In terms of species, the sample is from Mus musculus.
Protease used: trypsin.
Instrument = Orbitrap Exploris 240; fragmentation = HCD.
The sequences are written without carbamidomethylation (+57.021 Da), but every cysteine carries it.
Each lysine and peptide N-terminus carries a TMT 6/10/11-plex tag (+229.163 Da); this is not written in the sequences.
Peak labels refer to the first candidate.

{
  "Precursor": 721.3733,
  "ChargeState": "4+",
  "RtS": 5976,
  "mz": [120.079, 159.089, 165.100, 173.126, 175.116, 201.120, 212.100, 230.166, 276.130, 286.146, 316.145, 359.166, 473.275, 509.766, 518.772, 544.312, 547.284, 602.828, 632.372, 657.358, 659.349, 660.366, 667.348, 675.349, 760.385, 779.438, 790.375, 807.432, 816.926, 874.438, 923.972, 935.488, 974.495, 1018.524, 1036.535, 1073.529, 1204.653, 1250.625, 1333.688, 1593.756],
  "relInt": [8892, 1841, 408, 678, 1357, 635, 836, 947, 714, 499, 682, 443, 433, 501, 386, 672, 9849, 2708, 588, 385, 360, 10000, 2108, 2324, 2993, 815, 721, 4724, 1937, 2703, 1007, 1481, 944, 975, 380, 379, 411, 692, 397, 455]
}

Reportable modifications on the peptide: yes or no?
No, none.

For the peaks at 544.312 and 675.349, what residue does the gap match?
The peaks are 131.037 apart, matching methionine (M) with residue mass 131.040.

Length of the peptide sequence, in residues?
Length: 21 residues.

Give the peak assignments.
ion	m/z
b4	660.366
b3	547.284
immonium F	120.079
b5	807.432
y11++	760.385
y9++	602.828
y13++	874.438
y6	675.349
y10++	667.348
y12++	816.926
immonium W	159.089
b6	935.488
y1	175.116
y14++	923.972
b7-H2O	1018.524
cleaved tag	230.166
y15++	974.495
a5	779.438
y7	790.375
int FQ	276.130
b9	1250.625
int TVD	316.145
int TV-CO	173.126
y5	544.312
int TV	201.120
a4	632.372
y2-NH3	286.146
y4	473.275
y9	1204.653
y10	1333.688
b7	1036.535
int EGKD	659.349

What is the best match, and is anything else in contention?
1. TTDIFQTVDLWEGKDMAAVQR (prob. 0.99)

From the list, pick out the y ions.
y1, y4, y5, y6, y7, y9, y10, y11, y12, y13, y14 and y15.

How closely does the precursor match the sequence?
The m/z should be 721.3835 in theory, so the error is -14.2 ppm.

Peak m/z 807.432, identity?
m/z 807.432 is identified as b5, representing the first 5 residues (TTDIF), charge 1+.

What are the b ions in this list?
b3, b4, b5, b6, b7 and b9.